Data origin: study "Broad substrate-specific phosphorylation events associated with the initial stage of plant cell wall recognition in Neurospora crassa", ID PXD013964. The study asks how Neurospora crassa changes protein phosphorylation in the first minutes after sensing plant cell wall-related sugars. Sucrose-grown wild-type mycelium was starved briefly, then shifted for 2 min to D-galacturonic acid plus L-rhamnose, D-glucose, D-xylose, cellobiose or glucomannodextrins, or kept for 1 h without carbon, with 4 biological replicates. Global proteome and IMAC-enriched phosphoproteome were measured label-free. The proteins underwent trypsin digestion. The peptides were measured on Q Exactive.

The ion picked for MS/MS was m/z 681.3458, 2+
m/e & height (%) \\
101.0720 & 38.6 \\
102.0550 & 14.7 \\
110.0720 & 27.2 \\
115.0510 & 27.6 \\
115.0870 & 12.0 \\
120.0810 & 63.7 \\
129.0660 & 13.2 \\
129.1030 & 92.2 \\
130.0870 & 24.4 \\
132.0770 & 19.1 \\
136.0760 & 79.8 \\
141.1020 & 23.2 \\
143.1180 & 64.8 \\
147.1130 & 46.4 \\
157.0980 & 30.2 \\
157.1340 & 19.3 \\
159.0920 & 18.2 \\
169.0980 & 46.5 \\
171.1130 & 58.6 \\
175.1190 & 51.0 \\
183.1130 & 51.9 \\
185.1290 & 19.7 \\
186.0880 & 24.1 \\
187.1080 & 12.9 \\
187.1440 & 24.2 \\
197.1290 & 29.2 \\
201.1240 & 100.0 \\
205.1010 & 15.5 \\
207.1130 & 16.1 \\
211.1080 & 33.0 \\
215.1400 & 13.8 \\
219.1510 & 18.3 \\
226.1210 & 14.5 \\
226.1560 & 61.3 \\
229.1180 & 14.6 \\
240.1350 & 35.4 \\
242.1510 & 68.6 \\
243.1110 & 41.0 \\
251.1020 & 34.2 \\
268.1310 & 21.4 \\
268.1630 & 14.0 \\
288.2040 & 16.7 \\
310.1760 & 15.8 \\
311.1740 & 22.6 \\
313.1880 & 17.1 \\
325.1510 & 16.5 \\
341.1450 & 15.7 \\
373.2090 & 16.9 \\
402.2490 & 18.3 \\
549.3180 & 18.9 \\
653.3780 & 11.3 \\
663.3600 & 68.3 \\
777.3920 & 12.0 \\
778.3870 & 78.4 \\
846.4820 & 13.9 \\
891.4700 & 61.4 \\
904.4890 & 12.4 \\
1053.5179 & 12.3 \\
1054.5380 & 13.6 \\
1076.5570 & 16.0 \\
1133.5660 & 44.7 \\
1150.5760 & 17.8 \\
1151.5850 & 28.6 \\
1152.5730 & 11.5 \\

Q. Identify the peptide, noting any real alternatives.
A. EVGGQLDNFNLR [99%]

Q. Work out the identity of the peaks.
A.
175.1190 → y1
288.2040 → y2
402.2490 → y3
549.3180 → y4
663.3600 → y5
778.3870 → y6
891.4700 → y7
1076.5570 → y9
1133.5660 → y10
229.1180 → b2
211.1080 → b2-H2O
268.1310 → b3-H2O
325.1510 → b4-H2O
102.0550 → a1
201.1240 → a2
243.1110 → int(GGQ)
101.0720 → immonium Q
120.0810 → immonium F